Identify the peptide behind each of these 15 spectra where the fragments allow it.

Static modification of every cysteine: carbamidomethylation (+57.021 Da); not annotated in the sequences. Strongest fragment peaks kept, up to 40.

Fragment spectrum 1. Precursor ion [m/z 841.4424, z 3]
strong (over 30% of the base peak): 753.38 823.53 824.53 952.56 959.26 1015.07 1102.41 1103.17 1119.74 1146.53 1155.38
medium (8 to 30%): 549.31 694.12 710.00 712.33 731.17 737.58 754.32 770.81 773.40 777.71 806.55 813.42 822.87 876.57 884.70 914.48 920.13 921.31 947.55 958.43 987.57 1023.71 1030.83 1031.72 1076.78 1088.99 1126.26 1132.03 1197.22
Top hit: NVAPLELALSSGATFVAQGFSSDIK (prob. 90%)
Monoisotopic mass: 2521.3064 Da; Error: -0.4 ppm; Bonds covered: 8 of 24; Protein match: Pyruvate ferredoxin oxidoreductase, beta subunit (porB, A0A0H3KCH0); Organism: Staphylococcus aureus
Annotation:
m/z 549.31: y5
m/z 753.38: y7
m/z 952.56: y9
m/z 1119.74: y22²⁺
m/z 1155.38: y23²⁺
m/z 737.58: b7
m/z 914.48: b19²⁺
m/z 987.57: b20²⁺
m/z 1132.03: b23²⁺
m/z 876.57: b18-H2O²⁺
m/z 754.32: y7 13C

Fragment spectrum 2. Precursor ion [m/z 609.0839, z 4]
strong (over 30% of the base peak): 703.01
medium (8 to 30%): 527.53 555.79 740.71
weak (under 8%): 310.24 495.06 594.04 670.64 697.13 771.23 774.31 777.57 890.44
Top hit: LTIPTEPNLYKELAEHPNVVR (prob. 90%)
Monoisotopic mass: 2432.3064 Da; Error: +0.1 ppm; Bonds covered: 4 of 20; Protein match: Fructose-bisphosphate aldolase class 1 (fda, A6QK93); Organism: Staphylococcus aureus
Annotation:
m/z 670.64: y17³⁺
m/z 703.01: y18³⁺
m/z 740.71: y19³⁺
m/z 774.31: y20³⁺
m/z 310.24: b3-H2O
m/z 555.79: y14-NH3³⁺ or y14-H2O³⁺

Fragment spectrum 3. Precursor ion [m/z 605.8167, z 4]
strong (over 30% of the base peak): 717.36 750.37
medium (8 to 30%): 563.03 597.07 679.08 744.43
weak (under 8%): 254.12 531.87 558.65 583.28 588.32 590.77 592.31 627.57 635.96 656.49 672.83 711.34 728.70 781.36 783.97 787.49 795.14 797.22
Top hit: ATVDEIAQHSDFVTLHTPLTPK (prob. 90%)
Monoisotopic mass: 2419.2383 Da; Error: -0.3 ppm; Bonds covered: 9 of 21; Protein match: D-3-phosphoglycerate dehydrogenase (serA, A0A0H3KDB7); Organism: Staphylococcus aureus
Annotation:
m/z 656.49: y6
m/z 627.57: y11²⁺
m/z 728.70: y13²⁺
m/z 797.22: y14²⁺
m/z 531.87: y14³⁺
m/z 635.96: y17³⁺
m/z 679.08: y18³⁺
m/z 717.36: y19³⁺
m/z 750.37: y20³⁺
m/z 783.97: y21³⁺
m/z 744.43: y20-H2O³⁺ or y20-NH3³⁺

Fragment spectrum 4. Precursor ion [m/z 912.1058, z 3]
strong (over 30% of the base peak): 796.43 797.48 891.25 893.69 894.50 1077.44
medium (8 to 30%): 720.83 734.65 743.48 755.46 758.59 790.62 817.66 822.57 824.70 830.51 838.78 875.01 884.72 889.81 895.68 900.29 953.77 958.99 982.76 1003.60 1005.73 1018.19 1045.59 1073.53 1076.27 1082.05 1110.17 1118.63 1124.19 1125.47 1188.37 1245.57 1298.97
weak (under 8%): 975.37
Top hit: none found

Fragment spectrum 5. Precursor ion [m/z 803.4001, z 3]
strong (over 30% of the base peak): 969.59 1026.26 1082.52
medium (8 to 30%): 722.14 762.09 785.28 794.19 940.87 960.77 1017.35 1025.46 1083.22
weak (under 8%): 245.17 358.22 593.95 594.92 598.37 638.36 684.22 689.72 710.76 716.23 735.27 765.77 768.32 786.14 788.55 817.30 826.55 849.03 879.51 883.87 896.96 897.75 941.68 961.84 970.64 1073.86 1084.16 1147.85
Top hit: unidentified

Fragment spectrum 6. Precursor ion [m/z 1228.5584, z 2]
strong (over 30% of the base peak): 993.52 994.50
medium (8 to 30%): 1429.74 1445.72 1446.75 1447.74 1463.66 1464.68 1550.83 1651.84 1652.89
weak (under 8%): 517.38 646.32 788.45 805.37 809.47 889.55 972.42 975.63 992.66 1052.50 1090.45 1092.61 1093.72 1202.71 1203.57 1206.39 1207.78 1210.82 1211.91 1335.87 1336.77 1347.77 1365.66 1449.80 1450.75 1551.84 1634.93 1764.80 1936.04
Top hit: no peptide assigned

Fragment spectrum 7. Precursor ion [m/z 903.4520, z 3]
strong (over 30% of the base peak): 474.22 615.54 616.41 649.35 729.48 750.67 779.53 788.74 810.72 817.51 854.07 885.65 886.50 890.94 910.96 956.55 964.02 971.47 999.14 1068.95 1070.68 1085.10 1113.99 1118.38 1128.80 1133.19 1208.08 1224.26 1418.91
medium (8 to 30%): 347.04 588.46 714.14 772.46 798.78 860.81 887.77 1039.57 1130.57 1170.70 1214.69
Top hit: none found

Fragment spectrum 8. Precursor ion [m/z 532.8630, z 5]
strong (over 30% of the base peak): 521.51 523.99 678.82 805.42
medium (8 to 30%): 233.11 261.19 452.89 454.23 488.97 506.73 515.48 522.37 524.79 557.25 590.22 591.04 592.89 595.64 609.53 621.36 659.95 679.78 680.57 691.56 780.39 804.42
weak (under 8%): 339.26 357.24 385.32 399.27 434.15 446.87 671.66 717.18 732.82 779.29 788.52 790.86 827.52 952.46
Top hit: none found

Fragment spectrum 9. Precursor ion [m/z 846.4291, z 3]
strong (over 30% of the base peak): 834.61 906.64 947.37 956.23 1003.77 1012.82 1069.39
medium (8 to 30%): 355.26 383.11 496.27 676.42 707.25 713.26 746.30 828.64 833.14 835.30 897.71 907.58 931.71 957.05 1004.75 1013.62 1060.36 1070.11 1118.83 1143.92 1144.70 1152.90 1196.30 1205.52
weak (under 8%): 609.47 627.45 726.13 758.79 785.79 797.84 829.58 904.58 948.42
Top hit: no peptide assigned

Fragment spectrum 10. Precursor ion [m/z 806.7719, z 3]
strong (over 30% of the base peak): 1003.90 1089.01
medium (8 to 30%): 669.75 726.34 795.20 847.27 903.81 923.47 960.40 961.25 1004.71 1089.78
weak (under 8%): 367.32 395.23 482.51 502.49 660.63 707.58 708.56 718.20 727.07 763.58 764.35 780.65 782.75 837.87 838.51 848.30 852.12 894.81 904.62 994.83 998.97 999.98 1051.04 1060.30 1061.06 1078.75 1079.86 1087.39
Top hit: EIGISLLEEDKIDFAKDLLEK (prob. 99%)
Monoisotopic mass: 2417.2941 Da; Error: -0.1 ppm; Bonds covered: 10 of 20; Protein match: Phosphoglycerate kinase (pgk, A6QF82); Organism: Staphylococcus aureus
Annotation:
m/z 502.49: y4
m/z 1078.75: y9
m/z 660.63: y11²⁺
m/z 718.20: y12²⁺
m/z 847.27: y14²⁺
m/z 903.81: y15²⁺
m/z 960.40: y16²⁺
m/z 1003.90: y17²⁺
m/z 669.75: y17³⁺
m/z 1060.30: y18²⁺
m/z 1089.01: y19²⁺
m/z 395.23: b4-H2O
m/z 726.34: b7 or y19³⁺

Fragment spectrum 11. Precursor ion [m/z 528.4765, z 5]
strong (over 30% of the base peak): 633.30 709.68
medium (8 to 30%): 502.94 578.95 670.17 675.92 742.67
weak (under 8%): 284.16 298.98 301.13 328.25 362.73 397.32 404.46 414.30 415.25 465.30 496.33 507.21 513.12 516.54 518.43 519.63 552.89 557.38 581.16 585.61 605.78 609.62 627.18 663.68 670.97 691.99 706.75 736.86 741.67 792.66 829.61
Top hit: WNIVTQYGTHIDAPIHFVENKR (prob. 99%)
Monoisotopic mass: 2637.3452 Da; Error: +0.3 ppm; Bonds covered: 7 of 21; Protein match: Uncharacterized protein (NWMN_0347, A0A0H3K6W6); Organism: Staphylococcus aureus
Annotation:
m/z 663.68: y11²⁺
m/z 578.95: y15³⁺
m/z 633.30: y16³⁺
m/z 675.92: y17³⁺
m/z 709.68: y18³⁺
m/z 301.13: b2
m/z 414.30: b3
m/z 284.16: b2-NH3
m/z 496.33: b4-NH3
m/z 670.17: y17-NH3³⁺ or y17-H2O³⁺
m/z 742.67: y19³⁺ or b6
m/z 415.25: b3 13C

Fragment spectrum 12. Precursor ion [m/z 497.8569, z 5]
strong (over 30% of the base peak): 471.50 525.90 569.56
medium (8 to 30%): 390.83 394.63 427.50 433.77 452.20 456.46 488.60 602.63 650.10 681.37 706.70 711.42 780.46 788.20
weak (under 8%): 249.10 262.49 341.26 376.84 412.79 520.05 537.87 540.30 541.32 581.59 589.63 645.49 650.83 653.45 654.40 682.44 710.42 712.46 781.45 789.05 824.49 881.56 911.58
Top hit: MRTYEVMYIVRPNIEEDAKK (prob. 90%)
Monoisotopic mass: 2484.2505 Da; Error: -1.0 ppm; Bonds covered: 5 of 19; Protein match: Small ribosomal subunit protein bS6 (rpsF, A6QE47); Organism: Staphylococcus aureus
Annotation:
m/z 650.10: y11²⁺
m/z 433.77: y11³⁺
m/z 706.70: y12²⁺
m/z 471.50: y12³⁺
m/z 788.20: y13²⁺
m/z 525.90: y13³⁺
m/z 569.56: y14³⁺
m/z 602.63: y15³⁺
m/z 681.37: b5
m/z 341.26: b5²⁺
m/z 780.46: b6
m/z 390.83: b6²⁺
m/z 911.58: b7
m/z 456.46: b7²⁺
m/z 537.87: b8²⁺
m/z 682.44: b5 13C
m/z 781.45: b6 13C

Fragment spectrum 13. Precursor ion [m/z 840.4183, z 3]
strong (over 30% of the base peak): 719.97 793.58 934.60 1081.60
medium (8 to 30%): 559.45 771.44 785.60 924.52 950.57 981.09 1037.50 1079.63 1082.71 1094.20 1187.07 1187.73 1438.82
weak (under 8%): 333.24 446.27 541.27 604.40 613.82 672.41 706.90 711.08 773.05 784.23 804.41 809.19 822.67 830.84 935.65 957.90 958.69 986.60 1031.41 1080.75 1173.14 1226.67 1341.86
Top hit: KGDVEEIYFPDFEDYILLWK (prob. 99%)
Monoisotopic mass: 2518.2308 Da; Error: +0.9 ppm; Bonds covered: 11 of 19; Protein match: Uncharacterized N-acetyltransferase SAV1176 (SAV1176, Q931T2); Organism: Staphylococcus aureus
Annotation:
m/z 333.24: y2
m/z 446.27: y3
m/z 559.45: y4
m/z 672.41: y5
m/z 950.57: y7
m/z 1079.63: y8
m/z 1226.67: y9
m/z 613.82: y9²⁺
m/z 1341.86: y10
m/z 1438.82: y11
m/z 719.97: y11²⁺
m/z 793.58: y12²⁺
m/z 771.44: b7
m/z 934.60: b8
m/z 1081.60: b9
m/z 785.60: b13²⁺
m/z 924.52: b15²⁺
m/z 981.09: b16²⁺
m/z 1037.50: b17²⁺
m/z 1094.20: b18²⁺
m/z 711.08: y11-H2O²⁺
m/z 1187.07: b19²⁺ or y19-H2O²⁺
m/z 935.65: b8 13C
m/z 1080.75: y8 13C
m/z 1082.71: b9 13C

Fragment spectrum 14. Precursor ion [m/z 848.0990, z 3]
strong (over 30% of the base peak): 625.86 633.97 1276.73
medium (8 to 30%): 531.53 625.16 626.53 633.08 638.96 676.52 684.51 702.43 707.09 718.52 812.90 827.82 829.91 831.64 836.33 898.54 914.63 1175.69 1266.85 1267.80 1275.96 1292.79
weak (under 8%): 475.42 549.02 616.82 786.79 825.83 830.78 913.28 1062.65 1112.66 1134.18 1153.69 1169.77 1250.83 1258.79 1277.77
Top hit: M(ox)YYHQPLLLTPGPTPVPDAIM(ox)R (prob. 65%) or M(ox)YYHQPLLLTP(ox)GPTPVPDAIMR (prob. 20%)
Same sequence; the site is what is uncertain.
Annotation for the first candidate:
m/z 718.52: y6
m/z 914.63: y8
m/z 1112.66: y10
m/z 1169.77: y11
m/z 1266.85: y12
m/z 633.97: y12²⁺
m/z 684.51: y13²⁺
m/z 836.33: b6
m/z 475.42: b7²⁺
m/z 1062.65: b8
m/z 1175.69: b9
m/z 1276.73: b10
m/z 638.96: b10²⁺
m/z 913.28: b16²⁺
m/z 625.16: y12-H2O²⁺
m/z 1258.79: b10-H2O
m/z 707.09: b12-H2O²⁺
m/z 1267.80: y12 13C
m/z 1277.77: b10 13C

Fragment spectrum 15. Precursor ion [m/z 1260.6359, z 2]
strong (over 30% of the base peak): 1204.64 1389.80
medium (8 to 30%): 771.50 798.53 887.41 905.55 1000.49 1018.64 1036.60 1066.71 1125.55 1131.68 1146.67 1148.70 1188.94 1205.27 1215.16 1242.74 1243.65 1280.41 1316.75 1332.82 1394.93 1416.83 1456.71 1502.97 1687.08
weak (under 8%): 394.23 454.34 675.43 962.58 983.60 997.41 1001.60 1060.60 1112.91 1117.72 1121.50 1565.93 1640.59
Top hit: unknown

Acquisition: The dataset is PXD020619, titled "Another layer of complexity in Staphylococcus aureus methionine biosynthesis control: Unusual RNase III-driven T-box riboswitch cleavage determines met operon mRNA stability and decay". The sample was obtained from Staphylococcus aureus subsp. aureus str. Newman. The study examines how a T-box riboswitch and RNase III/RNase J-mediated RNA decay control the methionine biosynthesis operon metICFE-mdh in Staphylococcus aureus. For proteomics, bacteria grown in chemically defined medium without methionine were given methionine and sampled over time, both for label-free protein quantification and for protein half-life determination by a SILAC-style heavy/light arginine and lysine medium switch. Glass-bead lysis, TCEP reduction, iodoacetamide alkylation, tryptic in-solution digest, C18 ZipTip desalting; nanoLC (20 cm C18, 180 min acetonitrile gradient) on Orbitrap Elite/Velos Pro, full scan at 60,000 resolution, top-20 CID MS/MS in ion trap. The proteins were cleaved with trypsin. MS2 resolution: low (0.5 m/z tolerance).